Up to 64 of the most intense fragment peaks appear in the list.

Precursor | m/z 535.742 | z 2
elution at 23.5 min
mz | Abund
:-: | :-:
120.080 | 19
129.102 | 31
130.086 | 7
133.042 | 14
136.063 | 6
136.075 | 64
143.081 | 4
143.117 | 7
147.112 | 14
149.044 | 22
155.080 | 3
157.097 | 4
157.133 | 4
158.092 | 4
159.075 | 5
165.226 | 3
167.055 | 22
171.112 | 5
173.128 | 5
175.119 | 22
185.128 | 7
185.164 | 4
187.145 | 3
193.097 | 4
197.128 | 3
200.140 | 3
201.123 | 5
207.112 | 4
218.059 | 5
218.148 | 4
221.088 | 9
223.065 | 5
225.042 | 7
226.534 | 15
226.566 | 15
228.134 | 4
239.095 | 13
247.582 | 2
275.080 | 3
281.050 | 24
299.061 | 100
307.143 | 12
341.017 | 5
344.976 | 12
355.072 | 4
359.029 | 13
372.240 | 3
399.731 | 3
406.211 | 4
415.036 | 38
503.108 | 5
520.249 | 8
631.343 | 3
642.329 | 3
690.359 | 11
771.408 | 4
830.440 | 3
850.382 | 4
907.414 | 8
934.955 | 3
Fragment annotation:
- y1-H2O+, 129.102
- y1-NH3+, 130.086
- imm(C(cam)), 133.042
- imm(Y), 136.075
- y1+, 147.112
- a2+, 193.097
- b2+, 221.088
- GC(cam)G internal, 275.080
- y2+, 307.143
- y3+, 406.211
- y4+, 520.249
- y6+, 690.359
- y7+, 850.382
- y8+, 907.414
Best match: YGC(cam)GINVC(cam)K - almost certain
Chemical formula: C44H71N13O14S2
Bond coverage: 7 of 8
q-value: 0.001
Observed mass: 1069.469 Da
Order not shown by the fragments: G4-I5

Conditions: Conditions of this sample: material: tomb wall material. Peptides were generated by digestion with trypsin. The mass spectrometer used was Orbitrap Exploris 480, with HCD as the fragmentation method.